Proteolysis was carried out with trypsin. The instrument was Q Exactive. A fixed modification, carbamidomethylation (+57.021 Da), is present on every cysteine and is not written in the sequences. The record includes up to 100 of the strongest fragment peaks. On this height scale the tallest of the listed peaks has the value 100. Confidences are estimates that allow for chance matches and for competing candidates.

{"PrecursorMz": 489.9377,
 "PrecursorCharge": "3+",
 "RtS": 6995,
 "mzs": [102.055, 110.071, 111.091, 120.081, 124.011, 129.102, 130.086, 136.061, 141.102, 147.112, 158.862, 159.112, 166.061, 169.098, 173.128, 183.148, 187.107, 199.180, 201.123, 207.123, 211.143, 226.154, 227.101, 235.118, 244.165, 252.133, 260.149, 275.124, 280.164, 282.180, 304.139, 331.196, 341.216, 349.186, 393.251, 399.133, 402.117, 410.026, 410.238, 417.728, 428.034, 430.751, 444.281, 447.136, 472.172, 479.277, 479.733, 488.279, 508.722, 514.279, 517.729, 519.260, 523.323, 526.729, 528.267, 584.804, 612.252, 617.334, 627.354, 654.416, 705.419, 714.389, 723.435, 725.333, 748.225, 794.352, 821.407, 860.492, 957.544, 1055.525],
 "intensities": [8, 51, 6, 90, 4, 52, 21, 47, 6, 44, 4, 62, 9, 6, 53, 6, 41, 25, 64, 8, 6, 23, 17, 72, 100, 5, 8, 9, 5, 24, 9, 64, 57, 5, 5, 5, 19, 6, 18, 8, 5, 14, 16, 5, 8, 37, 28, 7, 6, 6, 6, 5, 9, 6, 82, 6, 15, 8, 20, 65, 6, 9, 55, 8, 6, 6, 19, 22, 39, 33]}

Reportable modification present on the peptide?
Yes, modified as follows: phosphorylation on S7.

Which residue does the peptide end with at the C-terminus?
Lysine, written K.

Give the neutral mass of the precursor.
Applying (m/z − 1.00728) × 3 yields 1466.791 Da.

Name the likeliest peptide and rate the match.
VSLLPHS[Phospho]PLLSPK [99%]

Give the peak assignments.
110.071 immonium H, 129.102 y1-H2O, 130.086 y1-NH3, 147.112 y1, 159.112 a2, 169.098 b2-H2O, 173.128 int. SL-CO, 183.148 int. LP-CO, 187.107 b2, 201.123 int. SL, 207.123 int. PH-CO, 211.143 int. LP, 226.154 y2-H2O, 235.118 int. PH, 244.165 y2, 282.180 b3-H2O, 331.196 y3, 402.117 int. PHS[Phospho], 430.751 y8-H3PO4(2+), 444.281 y4, 479.277 y9-H3PO4(2+), 519.260 y9-H2O(2+), 528.267 y9(2+), 584.804 y10(2+), 612.252 int. PHS[Phospho]PL, 654.416 y6, 723.435 y7-H3PO4, 725.333 int. PHS[Phospho]PLL, 821.407 y7, 860.492 y8-H3PO4, 957.544 y9-H3PO4, 1055.525 y9

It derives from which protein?
NAC alpha domain containing (NACAD, A0A1D5RG26, Macaca mulatta), residues 1358 to 1370.